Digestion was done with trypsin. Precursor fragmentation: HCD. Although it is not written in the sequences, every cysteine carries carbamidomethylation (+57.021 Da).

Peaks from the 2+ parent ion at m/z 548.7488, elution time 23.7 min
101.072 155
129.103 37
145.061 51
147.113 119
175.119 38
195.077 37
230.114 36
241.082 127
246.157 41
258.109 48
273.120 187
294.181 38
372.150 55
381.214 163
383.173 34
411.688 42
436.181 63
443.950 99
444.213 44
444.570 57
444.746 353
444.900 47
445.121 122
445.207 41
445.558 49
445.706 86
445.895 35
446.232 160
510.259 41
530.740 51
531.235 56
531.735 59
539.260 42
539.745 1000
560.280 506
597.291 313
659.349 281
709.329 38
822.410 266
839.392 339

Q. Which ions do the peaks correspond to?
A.
a1 101.072
y1-H2O 129.103
y1 147.113
a2 230.114
b2-NH3 241.082
b2 258.109
internal-GQS 273.120
y2 294.181
b4 372.150
y3 381.214
y7-NH3²⁺ 383.173
y8-NH3²⁺ 411.688
y4 510.259
prec-H2O²⁺ 539.745
y5 597.291
y8 839.392

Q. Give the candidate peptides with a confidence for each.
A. QEGGQSESFK (prob. 99%)

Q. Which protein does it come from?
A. Probable ATP-dependent RNA helicase DDX46 (Ddx46, Q62780), residues 922 to 931.

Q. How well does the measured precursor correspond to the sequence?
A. Against the calculated m/z of 548.7489, the error is -0.2 ppm.

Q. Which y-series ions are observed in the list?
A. y1, y2, y3, y4, y5 and y8.

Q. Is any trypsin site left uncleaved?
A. Missed cleavages: none.